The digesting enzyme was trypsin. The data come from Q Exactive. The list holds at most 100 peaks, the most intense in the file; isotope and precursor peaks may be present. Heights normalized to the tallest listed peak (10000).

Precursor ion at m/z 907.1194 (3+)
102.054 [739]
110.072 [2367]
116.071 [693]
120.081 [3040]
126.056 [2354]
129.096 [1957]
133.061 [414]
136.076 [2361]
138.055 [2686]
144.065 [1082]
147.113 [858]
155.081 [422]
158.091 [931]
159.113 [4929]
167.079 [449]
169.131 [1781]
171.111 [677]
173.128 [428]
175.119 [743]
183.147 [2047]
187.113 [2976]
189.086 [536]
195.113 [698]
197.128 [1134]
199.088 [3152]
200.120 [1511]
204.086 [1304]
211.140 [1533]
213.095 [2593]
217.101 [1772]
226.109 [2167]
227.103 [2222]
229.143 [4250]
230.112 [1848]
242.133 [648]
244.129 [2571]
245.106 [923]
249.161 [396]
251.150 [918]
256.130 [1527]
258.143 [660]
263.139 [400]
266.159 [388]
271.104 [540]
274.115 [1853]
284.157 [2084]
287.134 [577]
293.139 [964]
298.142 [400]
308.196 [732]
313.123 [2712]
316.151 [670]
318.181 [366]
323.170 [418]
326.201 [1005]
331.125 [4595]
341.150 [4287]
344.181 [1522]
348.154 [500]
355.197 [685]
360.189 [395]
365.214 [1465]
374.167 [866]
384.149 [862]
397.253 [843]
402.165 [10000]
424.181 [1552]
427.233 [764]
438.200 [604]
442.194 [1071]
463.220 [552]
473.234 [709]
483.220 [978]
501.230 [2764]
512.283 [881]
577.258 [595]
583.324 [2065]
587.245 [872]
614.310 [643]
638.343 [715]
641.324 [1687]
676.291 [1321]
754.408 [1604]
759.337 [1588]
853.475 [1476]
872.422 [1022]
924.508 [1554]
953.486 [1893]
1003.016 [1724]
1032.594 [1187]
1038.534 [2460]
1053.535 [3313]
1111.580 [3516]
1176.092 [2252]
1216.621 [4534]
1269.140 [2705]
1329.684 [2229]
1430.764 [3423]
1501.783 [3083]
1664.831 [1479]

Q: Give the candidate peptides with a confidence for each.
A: DTNAVIPDQTYATIYEAVIEDLHK 99%

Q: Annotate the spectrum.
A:
- 102.054: imm. E
- 110.072: imm. H
- 136.076: imm. Y
- 147.113: y(1)
- 189.086: a(2)
- 266.159: y(2)-H2O
- 287.134: internal-TNA
- 331.125: b(3)
- 374.167: a(4)
- 384.149: b(4)-H2O
- 397.253: y(3)
- 402.165: b(4)
- 442.194: internal-PDQT
- 463.220: internal-YEAV
- 473.234: a(5)
- 483.220: b(5)-H2O
- 501.230: b(5)
- 512.283: y(4)
- 614.310: b(6)
- 641.324: y(5)
- 676.291: internal-PDQTYA
- 754.408: y(6)
- 853.475: y(7)
- 924.508: y(8)
- 1053.535: y(18)^2+
- 1216.621: y(10)
- 1329.684: y(11)
- 1430.764: y(12)
- 1501.783: y(13)
- 1664.831: y(14)

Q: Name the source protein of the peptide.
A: Isocitrate dehydrogenase [NADP] (BG735_05370, A0A5T0PZR7), residues 367 to 390; number of other genes with the same peptide: 39.

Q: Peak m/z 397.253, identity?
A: The ion observed at m/z 397.253 is y(3). It represents the last 3 residues (LHK), charge 1+.